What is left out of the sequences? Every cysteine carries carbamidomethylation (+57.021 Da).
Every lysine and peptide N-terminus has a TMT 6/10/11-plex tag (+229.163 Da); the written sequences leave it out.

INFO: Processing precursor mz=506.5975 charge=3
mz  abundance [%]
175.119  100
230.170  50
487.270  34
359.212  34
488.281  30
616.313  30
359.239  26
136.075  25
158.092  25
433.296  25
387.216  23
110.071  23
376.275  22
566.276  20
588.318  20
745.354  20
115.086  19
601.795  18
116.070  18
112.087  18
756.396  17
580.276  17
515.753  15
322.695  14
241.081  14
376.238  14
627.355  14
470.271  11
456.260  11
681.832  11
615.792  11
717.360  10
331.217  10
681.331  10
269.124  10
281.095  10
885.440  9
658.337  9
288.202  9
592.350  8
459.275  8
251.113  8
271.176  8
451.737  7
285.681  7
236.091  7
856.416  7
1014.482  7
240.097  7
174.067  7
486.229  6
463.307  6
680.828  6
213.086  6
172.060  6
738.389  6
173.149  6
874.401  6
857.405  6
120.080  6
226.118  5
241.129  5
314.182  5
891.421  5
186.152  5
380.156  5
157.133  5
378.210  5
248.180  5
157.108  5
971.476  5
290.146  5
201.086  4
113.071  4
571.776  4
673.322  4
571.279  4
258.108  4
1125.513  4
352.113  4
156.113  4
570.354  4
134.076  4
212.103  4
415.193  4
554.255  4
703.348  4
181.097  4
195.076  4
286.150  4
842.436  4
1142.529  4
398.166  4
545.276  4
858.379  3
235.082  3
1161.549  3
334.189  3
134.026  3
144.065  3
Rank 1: EQEEEREAIR [99%]
Elemental formula: C59[13C]4H105N18[15N]O24
Error: +1.5 ppm
Explained intensity: 57%
Cleavages seen: 9 of 9
From protein: FAS-associated factor 1 (FAF1, Q9UNN5)
Residues: 545-554
Precursor neutral mass: 1516.771 Da
Peak identities: 175.119 (y1), 230.170 (cleaved tag), 487.270 (b2), 359.212 (b1), 488.281 (y4), 616.313 (b3), 359.239 (y3), 158.092 (y1-NH3), 387.216 (y6++), 588.318 (a3), 745.354 (b4), 112.087 (immonium R-NH3), 756.396 (y6-NH3), 580.276 (b7++), 515.753 (b6++), 322.695 (y5++), 627.355 (y5-NH3), 470.271 (y4-H2O), 615.792 (b8++), 717.360 (a4), 331.217 (a1), 885.440 (y7-NH3), 288.202 (y2), 459.275 (a2), 271.176 (y2-NH3), 451.737 (y7++), 1014.482 (y8-NH3), 240.097 (internal QE-H2O), 486.229 (internal EREA), 874.401 (b5), 314.182 (y5-NH3++), 378.210 (y6-H2O++), 157.108 (y1-H2O), 201.086 (internal EA), 571.776 (y9-NH3++), 258.108 (internal QE), 415.193 (internal EER), 286.150 (internal ER)

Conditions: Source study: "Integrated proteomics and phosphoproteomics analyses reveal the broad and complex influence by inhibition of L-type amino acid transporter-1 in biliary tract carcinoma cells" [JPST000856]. The sample was obtained from Homo sapiens. The sample: strain: KKU-055; material: biliary tract cancer cells; extract: whole proteome. Enzymatic digestion was performed using trypsin. Acquired on Q Exactive.